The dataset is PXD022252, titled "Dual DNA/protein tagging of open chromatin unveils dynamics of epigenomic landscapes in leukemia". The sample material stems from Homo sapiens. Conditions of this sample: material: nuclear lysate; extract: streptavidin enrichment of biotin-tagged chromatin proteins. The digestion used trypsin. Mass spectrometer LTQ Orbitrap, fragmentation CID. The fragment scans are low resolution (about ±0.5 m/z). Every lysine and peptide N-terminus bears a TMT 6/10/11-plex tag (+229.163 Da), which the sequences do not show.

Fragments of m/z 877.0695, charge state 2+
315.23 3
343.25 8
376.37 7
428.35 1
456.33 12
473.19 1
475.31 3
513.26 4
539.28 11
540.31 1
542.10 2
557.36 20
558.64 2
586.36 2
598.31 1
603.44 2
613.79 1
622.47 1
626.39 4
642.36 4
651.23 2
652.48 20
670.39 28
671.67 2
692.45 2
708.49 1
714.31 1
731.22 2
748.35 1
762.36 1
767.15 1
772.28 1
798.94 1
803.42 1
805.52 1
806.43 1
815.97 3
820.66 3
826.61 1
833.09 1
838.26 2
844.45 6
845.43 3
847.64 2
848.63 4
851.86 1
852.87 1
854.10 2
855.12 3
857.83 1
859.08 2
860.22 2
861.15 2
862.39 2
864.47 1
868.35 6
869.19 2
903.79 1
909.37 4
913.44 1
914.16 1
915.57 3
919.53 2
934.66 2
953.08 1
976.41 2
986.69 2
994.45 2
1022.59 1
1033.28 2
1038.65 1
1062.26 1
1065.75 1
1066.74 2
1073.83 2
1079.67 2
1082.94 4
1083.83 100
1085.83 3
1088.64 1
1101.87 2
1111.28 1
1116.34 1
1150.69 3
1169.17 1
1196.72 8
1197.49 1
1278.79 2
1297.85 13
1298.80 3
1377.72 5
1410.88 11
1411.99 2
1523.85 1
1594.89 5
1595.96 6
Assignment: IITIPAALQQVK 0.99
Theoretical neutral mass: 1752.1279 Da; Precursor error: -2.0 ppm; Share of listed intensity explained: 68%; Bond coverage: 10 of 11; Source protein: DNA polymerase epsilon catalytic subunit A (POLE, Q07864); Position in protein: 1144-1155; Observed mass: 1752.124 Da; Order not shown by the fragments: L8-Q9
Matched peaks: 315.23 a1, 343.25 b1, 376.37 y1, 456.33 b2, 475.31 y2, 539.28 b3-H2O, 540.31 b3-H2O M+1, 557.36 b3, 603.44 y3, 642.36 a4, 652.48 b4-H2O, 670.39 b4, 820.66 b6-H2O, 844.45 y5, 845.43 y5 M+1, 915.57 y6, 986.69 y7, 1083.83 y8, 1150.69 b9, 1196.72 y9, 1297.85 y10, 1298.80 y10 M+1, 1377.72 b11, 1410.88 y11, 1411.99 y11 M+1